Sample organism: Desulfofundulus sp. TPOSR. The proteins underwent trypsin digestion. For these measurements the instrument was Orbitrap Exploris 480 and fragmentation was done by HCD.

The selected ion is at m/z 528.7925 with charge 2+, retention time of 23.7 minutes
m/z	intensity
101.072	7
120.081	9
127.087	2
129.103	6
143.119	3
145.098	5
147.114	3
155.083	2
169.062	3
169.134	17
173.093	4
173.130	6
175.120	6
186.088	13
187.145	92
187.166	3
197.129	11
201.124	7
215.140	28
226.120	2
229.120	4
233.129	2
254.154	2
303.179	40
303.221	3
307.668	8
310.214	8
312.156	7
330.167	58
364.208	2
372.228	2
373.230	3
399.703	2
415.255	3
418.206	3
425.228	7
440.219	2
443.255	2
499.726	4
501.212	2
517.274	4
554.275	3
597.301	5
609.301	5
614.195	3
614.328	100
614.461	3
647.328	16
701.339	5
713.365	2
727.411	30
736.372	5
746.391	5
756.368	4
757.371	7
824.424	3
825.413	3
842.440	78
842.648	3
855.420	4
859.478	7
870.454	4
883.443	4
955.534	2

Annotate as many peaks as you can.
- 175.120: y1
- 303.179: y2
- 418.206: y3
- 517.274: y4
- 614.328: y5
- 307.668: y5 2+
- 727.411: y6
- 364.208: y6 2+
- 842.440: y7
- 215.140: b2
- 330.167: b3
- 443.255: b4
- 597.301: y5-NH3
- 824.424: y7-H2O
- 825.413: y7-NH3
- 197.129: b2-H2O
- 312.156: b3-H2O
- 187.145: a2
- 415.255: a4
- 201.124: internal-LD-CO
- 229.120: internal-LD
- 310.214: internal-LPV
- 440.219: internal-PVDQ
- 101.072: immonium Q

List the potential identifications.
1. TLDLPVDQR, 0.99